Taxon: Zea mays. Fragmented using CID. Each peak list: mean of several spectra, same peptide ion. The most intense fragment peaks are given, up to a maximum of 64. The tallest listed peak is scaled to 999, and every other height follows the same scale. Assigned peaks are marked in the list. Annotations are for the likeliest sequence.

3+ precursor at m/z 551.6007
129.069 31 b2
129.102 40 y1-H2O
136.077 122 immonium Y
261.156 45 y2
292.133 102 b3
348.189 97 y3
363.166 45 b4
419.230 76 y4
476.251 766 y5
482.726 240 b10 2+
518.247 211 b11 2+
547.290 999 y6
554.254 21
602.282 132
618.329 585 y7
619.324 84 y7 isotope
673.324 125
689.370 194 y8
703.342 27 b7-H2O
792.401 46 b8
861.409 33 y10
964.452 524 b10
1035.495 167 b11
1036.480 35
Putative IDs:
1. AGYAKETAGDAAAGASNK - very high, 99%
Mods: none; Theoretical neutral mass: 1651.7802 Da; Bonds covered: 11 of 17